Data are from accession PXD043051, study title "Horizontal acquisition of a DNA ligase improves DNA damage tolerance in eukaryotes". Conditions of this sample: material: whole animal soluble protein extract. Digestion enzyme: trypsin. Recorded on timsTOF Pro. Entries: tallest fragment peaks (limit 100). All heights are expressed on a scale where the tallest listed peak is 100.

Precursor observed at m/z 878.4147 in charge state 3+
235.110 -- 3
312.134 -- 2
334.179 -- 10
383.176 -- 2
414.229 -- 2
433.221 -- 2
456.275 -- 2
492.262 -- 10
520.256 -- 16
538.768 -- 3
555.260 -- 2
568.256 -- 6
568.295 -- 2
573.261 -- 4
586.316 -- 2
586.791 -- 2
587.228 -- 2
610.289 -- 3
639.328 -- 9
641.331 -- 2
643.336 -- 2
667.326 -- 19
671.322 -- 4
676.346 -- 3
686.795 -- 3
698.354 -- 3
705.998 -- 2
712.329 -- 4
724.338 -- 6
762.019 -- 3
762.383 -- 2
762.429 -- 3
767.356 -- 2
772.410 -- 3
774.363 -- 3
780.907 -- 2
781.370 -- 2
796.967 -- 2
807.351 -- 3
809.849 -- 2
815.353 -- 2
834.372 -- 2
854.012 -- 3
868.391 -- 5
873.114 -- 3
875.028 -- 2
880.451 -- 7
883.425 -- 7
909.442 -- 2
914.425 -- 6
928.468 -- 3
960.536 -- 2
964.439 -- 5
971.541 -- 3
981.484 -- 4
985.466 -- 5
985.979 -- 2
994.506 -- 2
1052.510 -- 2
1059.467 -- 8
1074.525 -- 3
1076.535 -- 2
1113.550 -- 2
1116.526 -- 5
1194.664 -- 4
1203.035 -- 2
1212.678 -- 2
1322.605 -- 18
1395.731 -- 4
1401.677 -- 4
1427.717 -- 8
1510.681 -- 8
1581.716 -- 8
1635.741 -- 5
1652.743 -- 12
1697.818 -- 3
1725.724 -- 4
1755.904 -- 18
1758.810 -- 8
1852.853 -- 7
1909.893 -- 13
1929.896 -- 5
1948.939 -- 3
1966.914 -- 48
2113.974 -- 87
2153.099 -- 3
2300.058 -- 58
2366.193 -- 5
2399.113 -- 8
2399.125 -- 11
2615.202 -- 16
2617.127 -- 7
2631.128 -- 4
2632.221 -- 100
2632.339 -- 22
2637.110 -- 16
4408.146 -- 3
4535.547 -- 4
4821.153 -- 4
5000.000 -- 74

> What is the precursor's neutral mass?
Using (m/z − 1.00728) × 3, the mass is 2632.222 Da.

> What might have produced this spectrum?
YAVWFGGSLAASTPNFYEVC[Carbamidomethyl]HTR
Confidence in the match: 99%

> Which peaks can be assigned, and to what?
573.26: y4; 964.44: y7; 1322.61: y10; 712.33: y11^2; 1510.68: y12; 1581.72: y13; 1652.74: y14; 883.43: y15^2; 1852.85: y16; 1909.89: y17; 1966.91: y18; 2113.97: y19; 2300.06: y20; 767.36: y20^3; 2399.13: y21; 235.11: b2; 334.18: b3; 520.26: b4; 667.33: b5; 724.34: b6; 781.37: b7; 868.39: b8; 981.48: b9; 1052.51: b10; 1635.74: y14-NH3; 492.26: a4; 639.33: a5; 433.22: int. VWF